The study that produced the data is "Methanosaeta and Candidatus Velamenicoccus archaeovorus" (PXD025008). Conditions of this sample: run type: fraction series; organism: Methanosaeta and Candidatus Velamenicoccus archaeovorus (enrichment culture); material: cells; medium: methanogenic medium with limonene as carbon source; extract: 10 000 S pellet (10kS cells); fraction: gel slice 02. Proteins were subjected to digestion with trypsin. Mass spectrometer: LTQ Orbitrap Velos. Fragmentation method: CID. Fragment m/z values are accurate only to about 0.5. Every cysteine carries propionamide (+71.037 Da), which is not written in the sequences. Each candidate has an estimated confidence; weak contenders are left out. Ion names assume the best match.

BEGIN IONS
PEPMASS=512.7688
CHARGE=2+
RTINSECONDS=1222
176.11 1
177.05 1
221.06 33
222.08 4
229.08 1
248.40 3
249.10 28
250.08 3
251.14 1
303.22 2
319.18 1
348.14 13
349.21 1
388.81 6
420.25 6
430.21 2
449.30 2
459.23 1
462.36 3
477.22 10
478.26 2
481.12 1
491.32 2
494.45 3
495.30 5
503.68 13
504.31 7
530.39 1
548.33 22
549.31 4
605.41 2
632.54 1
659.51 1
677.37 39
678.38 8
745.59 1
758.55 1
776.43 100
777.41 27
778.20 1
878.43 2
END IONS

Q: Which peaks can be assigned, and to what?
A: a2 (221.06), b2 (249.10), y3 (319.18), b3 (348.14), y8(2+) (388.81), y4 (420.25), y9(2+) (462.36), b4 (477.22), b4 iso1 (478.26), y5 (491.32), precursor-H2O(2+) (503.68), y6 (548.33), y6 iso1 (549.31), y7 (677.37), y7 iso1 (678.38), y8 (776.43), b8 (777.41), b9 (878.43)

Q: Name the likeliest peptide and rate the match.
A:
#1 TFVEGATATK (0.99)

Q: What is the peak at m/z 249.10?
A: What appears at m/z 249.10 is b2, namely the first 2 residues (TF), charge 1+.

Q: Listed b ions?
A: b2, b3, b4, b8 and b9.

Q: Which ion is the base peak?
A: m/z 776.43 is due to y8, that is, the last 8 residues (VEGATATK), charge 1+.

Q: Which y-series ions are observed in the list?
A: y3, y4, y5, y6, y7, y8 and y9.